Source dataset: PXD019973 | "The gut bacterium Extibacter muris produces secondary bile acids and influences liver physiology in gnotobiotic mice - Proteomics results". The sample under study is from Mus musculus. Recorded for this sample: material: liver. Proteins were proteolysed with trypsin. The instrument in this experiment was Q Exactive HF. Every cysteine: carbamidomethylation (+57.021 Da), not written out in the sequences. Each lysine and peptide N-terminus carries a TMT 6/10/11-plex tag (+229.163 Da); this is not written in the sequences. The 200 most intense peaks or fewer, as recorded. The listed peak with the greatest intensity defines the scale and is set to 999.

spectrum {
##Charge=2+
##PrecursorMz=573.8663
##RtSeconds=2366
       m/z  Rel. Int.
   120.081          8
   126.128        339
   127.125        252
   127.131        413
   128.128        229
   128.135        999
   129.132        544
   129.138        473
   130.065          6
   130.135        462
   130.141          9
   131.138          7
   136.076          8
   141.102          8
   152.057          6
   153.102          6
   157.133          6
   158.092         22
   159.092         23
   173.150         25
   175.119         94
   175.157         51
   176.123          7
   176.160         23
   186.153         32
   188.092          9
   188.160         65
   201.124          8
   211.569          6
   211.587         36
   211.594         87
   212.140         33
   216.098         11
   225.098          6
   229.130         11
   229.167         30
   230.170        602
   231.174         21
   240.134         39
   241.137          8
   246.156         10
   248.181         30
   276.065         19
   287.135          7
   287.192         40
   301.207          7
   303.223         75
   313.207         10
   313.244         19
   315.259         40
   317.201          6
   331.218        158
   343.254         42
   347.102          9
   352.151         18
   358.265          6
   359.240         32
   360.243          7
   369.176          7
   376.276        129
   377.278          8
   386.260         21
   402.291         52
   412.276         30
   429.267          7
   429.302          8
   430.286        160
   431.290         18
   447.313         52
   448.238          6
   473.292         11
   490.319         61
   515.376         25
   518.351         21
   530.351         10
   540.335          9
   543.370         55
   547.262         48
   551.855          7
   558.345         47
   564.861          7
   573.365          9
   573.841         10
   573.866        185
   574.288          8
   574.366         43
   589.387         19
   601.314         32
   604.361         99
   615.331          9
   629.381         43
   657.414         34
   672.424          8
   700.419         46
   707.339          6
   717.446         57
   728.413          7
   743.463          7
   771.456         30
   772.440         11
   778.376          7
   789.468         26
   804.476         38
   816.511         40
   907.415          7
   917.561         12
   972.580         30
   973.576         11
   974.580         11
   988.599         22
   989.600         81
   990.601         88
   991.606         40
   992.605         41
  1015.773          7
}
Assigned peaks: y(1) +K 376.276, y(2) +A 447.313, y(3) +A 518.351, y(4) +A 589.387, y(5) +Q 717.446, y(6) +S 804.476, b(1) +I 343.254, b(2) +S 430.286, b(3) +Q 558.345, b(4) +A 629.381, b(5) +A 700.419, b(6) +A 771.456, y(1)-18 358.265, y(2)-18 429.302, b(2)-18 412.276, b(3)-18 540.335, a(1) 315.259, a(2) 402.291, a(3) 530.351, a(5) 672.424, a(6) 743.463, parent-18^2+ 564.861, parent^2+ 573.866, int(SQA) 287.135, cleaved tag 230.170, tag reporter 126.128, tag reporter 127.125, tag reporter 127.131, tag reporter 128.128, tag reporter 128.135, tag reporter 129.132, tag reporter 129.138, tag reporter 130.135, tag reporter 130.141, tag reporter 131.138, cleaved tag isotope 231.174, y(1) isotope 377.278, b(2) isotope 431.290, parent^2+ isotope 574.366
Best match: ISQAAAK
Certainty: 0.99
Calculated mass: 1145.7174 Da; Precursor mass error: +0.6 ppm; Intensity explained: 73%; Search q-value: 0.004; Protein's organism: Mus musculus; Neutral mass: 1145.718 Da; Cleavage: one end was not made by the enzyme